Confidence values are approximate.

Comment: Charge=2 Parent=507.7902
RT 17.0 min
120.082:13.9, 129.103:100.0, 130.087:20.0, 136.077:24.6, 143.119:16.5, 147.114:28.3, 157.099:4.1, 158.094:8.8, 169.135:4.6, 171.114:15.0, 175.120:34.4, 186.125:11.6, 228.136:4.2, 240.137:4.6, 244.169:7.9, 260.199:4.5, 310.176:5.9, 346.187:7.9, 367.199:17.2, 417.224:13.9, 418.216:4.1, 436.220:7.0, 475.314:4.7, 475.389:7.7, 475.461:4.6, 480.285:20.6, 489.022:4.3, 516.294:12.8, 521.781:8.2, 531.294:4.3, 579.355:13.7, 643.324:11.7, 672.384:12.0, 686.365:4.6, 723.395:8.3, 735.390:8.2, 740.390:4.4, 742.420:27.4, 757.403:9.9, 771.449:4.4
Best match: SGKYVLGYK
Est. probability: 0.99
Mods: none
Precursor error: +11.1 ppm
Share of listed intensity explained: 51%
Bonds covered: 6 of 8
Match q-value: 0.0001
Protein: Large ribosomal subunit protein eL30 (RPL30, P62888)
Location: 24-32
Precursor neutral mass: 1013.566 Da
Fragment matches:
mz,ion
147.114,y1
310.176,y2
367.199,y3
480.285,y4
579.355,y5
742.420,y6
436.220,b4
129.103,y1-H2O
130.087,y1-NH3
418.216,b4-H2O
136.077,imm(Y)

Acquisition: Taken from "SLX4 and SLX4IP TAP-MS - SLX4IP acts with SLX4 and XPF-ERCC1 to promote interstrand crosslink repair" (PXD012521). In terms of species, the sample is from Homo sapiens. The peptides result from digestion with trypsin. Instrument: Q Exactive (fragmentation by HCD).